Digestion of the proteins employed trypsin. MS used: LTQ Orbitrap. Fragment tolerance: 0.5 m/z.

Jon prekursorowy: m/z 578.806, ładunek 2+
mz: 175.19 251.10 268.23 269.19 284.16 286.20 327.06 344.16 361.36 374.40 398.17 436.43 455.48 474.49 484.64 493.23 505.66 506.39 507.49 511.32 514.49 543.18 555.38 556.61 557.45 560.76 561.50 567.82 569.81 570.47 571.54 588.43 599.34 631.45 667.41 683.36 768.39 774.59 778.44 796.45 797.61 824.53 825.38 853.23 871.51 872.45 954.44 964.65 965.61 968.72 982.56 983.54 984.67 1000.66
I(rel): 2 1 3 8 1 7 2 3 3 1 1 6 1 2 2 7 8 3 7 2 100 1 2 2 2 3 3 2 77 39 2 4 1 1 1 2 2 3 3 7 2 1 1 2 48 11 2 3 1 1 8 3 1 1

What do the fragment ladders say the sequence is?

Precursor neutral mass is 1155.597 Da (m/z 578.806, charge state 2+).

Here is the y series, read from the C-terminus and starting from water plus a proton (19.018):
y1 175.19: +156.17 = R
y2 361.36: +186.17 = W
y3 474.49: +113.13 = L/I
y4 588.43: +113.94 = N
y5 774.59: +186.16 = W
y6 871.51: +96.92 = P
Interval from the last y ion to the full peptide (MH+): 285.09 = a gap that fits E + R, or V + W (order open)

Take a proton (1.007) as the start and read the b series from the N-terminus:
b2 286.20: +285.19 = a gap that fits E + R, or V + W (order open)
b(n) 683.36: +397.16 = an unassigned stretch
b(n) 796.45: +113.09 = L/I
b(n) 982.56: +186.11 = W
Gap between the last b ion and the whole peptide (MH+, less water): 156.03 = R

What the steps support is (285.19 Da)PWNLWR; they leave the rest open. Any L could be I.

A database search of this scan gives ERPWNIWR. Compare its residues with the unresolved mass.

- ER: calculated 285.144, observed 285.19
Whole peptide: calculated 1155.594 Da, measured 1155.597.

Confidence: almost certain
Identified fragments:
mz,ion
175.19,y1
268.23,b2-H2O
269.19,b2-NH3
286.20,b2
344.16,y2-NH3
361.36,y2
436.43,y6²⁺
474.49,y3
514.49,y7²⁺
569.81,precursor-H2O²⁺
588.43,y4
683.36,b5
768.39,a6
774.59,y5
778.44,b6-H2O
796.45,b6
797.61,b6 M+1
871.51,y6
872.45,y6 M+1
964.65,b7-H2O
982.56,b7
983.54,b7 M+1